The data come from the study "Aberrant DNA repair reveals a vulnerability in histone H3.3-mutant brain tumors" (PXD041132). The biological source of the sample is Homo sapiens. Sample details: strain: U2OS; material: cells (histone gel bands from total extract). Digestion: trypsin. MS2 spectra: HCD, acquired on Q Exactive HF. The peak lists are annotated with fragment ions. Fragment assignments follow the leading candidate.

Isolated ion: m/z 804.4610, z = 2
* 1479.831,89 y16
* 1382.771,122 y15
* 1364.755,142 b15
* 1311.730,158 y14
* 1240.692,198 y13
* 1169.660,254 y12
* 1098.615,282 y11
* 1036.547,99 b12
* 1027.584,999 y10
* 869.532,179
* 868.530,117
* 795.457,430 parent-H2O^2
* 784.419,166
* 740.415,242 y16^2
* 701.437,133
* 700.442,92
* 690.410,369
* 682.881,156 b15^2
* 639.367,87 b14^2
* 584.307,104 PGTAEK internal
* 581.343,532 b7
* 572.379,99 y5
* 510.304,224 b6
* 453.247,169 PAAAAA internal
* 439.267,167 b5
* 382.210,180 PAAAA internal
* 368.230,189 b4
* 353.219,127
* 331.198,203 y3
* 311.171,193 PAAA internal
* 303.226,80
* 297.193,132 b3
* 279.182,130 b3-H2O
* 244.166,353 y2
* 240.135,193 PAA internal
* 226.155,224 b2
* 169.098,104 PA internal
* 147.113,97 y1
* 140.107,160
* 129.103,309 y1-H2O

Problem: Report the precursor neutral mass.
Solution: 1606.907 Da = 2 × (m/z − 1.00728).

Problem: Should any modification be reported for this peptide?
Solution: No, none.

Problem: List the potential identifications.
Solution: KPAAAAAPGTAEKLSPK
Confidence: secure
Other contenders: nothing close

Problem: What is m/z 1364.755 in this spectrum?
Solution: The ion b15 accounts for m/z 1364.755: the first 15 residues (KPAAAAAPGTAEKLS), charge 1+.